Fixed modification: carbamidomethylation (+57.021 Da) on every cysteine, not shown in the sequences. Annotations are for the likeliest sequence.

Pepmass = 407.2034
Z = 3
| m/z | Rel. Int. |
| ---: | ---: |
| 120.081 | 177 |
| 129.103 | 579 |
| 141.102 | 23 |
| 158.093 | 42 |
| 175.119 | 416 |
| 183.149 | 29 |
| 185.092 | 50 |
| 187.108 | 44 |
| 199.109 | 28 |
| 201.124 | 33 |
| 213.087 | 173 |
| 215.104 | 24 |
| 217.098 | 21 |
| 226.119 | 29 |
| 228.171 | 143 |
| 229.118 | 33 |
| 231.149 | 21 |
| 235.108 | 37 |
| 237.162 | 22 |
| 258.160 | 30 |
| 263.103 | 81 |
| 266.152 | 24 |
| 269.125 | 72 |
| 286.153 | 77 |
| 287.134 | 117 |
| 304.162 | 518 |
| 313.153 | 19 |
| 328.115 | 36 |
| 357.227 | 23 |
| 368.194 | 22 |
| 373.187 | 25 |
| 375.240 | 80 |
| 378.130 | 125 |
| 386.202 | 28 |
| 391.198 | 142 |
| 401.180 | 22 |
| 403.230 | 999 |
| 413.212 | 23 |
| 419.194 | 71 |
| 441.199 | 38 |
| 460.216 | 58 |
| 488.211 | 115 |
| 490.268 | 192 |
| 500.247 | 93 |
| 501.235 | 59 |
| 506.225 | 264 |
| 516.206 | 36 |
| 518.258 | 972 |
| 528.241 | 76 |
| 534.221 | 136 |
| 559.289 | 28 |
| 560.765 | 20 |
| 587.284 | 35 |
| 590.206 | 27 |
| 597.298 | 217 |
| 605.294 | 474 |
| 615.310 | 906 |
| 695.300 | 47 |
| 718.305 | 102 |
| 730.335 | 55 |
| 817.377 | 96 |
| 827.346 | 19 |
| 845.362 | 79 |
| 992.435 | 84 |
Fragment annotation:
403.230 y3
518.258 y4
615.310 y5
304.162 y2
605.294 b5
175.119 y1
506.225 int(KFDD)
597.298 y5-18
490.268 b4
120.081 F immonium
213.087 int(DP)
228.171 b2
391.198 int(KFD)
378.130 int(FDD)
287.134 y2-17
488.211 y8-17(2+)
817.377 b7
500.247 y4-18
992.435 y8
263.103 int(FD)
375.240 b3
845.362 y7
286.153 y2-18
501.235 y4-17
730.335 y6
185.092 int(DP-28)
187.108 int(DV-28)
158.093 y1-17
441.199 int(PDVE)
235.108 int(FD-28)
328.115 int(DDP)
587.284 b5-18
229.118 int(VE)
201.124 int(VE-28)
386.202 y3-17
215.104 int(DV)
357.227 b3-18
560.765 y9(2+)
827.346 y7-18
Proposed peptide: VKFDDPDVER - 99%
Calculated monoisotopic mass: 1218.5881 Da; Share of listed intensity explained: 82%; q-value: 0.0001; Source protein: Microsomal glutathione S-transferase 1 (LOC113493543, A0A7E5VGE4); Position in protein: 193-202; Residues the ladder does not order: none

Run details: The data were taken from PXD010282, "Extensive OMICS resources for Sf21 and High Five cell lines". Species in the dataset: Spodoptera frugiperda and Trichoplusia ni. Experimental condition: strain: High Five; material: cells; extract: tryptic peptides, high pH reversed-phase prefractionated; method: MaxQuant Andromeda peak list, HCD FTMS. Cleaved with trypsin. Fragment m/z values are singly charged equivalents where a charge could be assigned, and as recorded otherwise.